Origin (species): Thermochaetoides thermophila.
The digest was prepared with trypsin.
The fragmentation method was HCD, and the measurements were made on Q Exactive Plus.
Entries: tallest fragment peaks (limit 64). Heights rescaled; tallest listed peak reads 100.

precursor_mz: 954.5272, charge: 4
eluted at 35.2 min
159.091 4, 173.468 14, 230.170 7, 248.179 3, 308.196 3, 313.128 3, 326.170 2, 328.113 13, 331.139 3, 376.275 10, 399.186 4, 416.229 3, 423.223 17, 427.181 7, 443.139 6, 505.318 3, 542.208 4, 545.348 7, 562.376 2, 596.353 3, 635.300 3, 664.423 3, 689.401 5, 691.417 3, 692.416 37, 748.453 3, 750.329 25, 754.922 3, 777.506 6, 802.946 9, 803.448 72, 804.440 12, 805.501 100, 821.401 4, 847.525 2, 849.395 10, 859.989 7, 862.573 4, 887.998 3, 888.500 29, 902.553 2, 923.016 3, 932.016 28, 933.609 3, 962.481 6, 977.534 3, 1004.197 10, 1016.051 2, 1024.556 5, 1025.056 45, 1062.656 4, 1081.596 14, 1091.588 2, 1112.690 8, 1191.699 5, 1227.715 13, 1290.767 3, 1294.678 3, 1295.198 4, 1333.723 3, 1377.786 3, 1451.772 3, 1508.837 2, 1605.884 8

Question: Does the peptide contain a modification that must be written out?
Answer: Yes. The peptide carries the following: a TMT 6/10/11-plex tag on the N-terminus, a TMT 6/10/11-plex tag on K26 and a TMT 6/10/11-plex tag on K28.

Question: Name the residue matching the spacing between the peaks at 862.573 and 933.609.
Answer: Measured gap 71.036 versus residue mass 71.037: a match to alanine (A).

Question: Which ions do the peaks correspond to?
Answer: {"376.275": "y1", "505.318": "y2", "862.573": "y3", "933.609": "y4", "1062.656": "y5", "1191.699": "y6", "596.353": "y6 2+", "1290.767": "y7", "1377.786": "y8", "689.401": "y8 2+", "1508.837": "y9", "754.922": "y9 2+", "1605.884": "y10", "803.448": "y10 2+", "859.989": "y11 2+", "888.500": "y12 2+", "932.016": "y13 2+", "1025.056": "y14 2+", "1081.596": "y15 2+", "1294.678": "y19 2+", "1004.197": "y23 3+", "545.348": "b3", "692.416": "b4", "805.501": "b5", "902.553": "b6", "1112.690": "b8", "1227.715": "b9", "923.016": "y13-H2O 2+", "1016.051": "y14-H2O 2+", "664.423": "a4", "777.506": "a5", "308.196": "IPP internal", "313.128": "WSG-H2O internal", "326.170": "PID internal", "328.113": "DPD internal", "331.139": "WSG internal", "423.223": "PPID internal", "427.181": "PDDV internal", "443.139": "DPDD internal", "635.300": "PPIDPD internal", "159.091": "Imm-W", "230.170": "whole tag"}

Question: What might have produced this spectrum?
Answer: (tmt)-TTLFIPPIDPDDVIWSGLPMSVEEAK(tmt)EK(tmt) (prob. 0.99)

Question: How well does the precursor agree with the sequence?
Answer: The mass error is +1.9 ppm, as the calculated m/z is 954.5254.

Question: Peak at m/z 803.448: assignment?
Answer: At m/z 803.448: y10 2+, corresponding to the last 10 residues (PMSVEEAKEK), charge 2+.